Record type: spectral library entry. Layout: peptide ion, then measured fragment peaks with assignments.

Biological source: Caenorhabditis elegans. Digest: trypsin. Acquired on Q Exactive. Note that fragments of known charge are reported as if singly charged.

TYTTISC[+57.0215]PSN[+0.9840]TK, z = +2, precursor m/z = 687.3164
147.112:2% [y1] 152.057:2% 157.097:3% [internal PS-CO] 175.107:3% [internal TT-CO] 185.092:9% [internal PS] 187.144:3% [internal TI-CO]
192.102:4% 193.096:3% 203.102:4% [internal TT] 215.139:2% [internal TI] 230.150:2% [y2-H2O] 237.123:100% [a2]
248.070:2% [internal SC[+57.0215]] 248.160:12% [y2] 265.118:36% [b2] 298.175:3% 300.119:6% [internal PSN[+0.9840]] 320.160:2%
330.145:2% 348.155:8% [b3-H2O] 363.188:2% [y3] 366.166:6% [b3] 401.166:4% [internal PSN[+0.9840]T] 405.177:2%
431.193:11% 449.204:13% [b4-H2O] 460.149:2% [internal C[+57.0215]PSN[+0.9840]] 467.215:1% [b4] 529.261:5% [y5-H2O] 544.274:3%
546.293:3% 547.188:2% 547.271:43% [y5] 562.286:2% [b5-H2O] 579.773:1% 648.229:2%
678.316:2% [prec-H2O^2+] 689.294:2% [y6-H2O] 690.291:3% 707.303:14% [y6] 776.325:3% [y7-H2O] 793.350:4%
794.334:56% [y7] 876.402:1% 906.437:1% 907.419:24% [y8] 990.454:2% [y9-H2O] 1008.467:29% [y9]
1073.496:6% 1091.506:2% [y10-H2O] 1108.536:2% 1109.515:44% [y10] 1254.571:2% [y11-H2O] 1337.607:2%
Estimated confidence: 99%